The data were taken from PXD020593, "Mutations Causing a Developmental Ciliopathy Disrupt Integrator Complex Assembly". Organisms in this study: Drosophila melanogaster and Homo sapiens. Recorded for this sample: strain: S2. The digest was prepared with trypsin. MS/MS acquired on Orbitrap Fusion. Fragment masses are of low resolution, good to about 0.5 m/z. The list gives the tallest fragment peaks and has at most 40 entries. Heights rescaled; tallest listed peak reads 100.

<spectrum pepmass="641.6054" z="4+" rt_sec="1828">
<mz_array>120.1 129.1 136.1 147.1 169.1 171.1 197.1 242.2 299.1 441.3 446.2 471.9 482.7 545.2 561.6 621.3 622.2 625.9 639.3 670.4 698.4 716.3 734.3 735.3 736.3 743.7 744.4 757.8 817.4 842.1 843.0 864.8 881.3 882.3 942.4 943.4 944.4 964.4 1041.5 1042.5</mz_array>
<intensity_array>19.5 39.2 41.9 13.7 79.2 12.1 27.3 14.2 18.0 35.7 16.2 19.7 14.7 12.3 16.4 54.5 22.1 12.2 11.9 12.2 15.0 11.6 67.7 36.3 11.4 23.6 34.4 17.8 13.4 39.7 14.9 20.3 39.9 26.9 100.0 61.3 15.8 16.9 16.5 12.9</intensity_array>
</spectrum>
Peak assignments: 942.4 (y_8), 734.3 (b_6), 943.4 (y_8 isotope), 621.3 (b_5), 136.1 (immonium Y), 881.3 (b_7), 842.1 (y_15^2), 129.1 (y_1-H2O), 735.3 (b_6 isotope), 441.3 (b_7^2), 744.4 (y_13^2), 882.3 (b_7 isotope), 622.2 (b_5 isotope), 471.9 (y_8^2), 120.1 (immonium F), 1041.5 (y_9), 561.6 (y_15^3), 698.4 (y_6), 242.2 (y_2-H2O), 147.1 (y_1), 1042.5 (y_9 isotope), 670.4 (y_12^2), 716.3 (b_6-H2O)
ID: KYETVIM(ox)PVFGIQVPFHISTIK
How sure: firm
Other contenders: nothing close
Elemental formula: C122H191N27O31S; Explained intensity: 69%; Observed mass: 2562.392 Da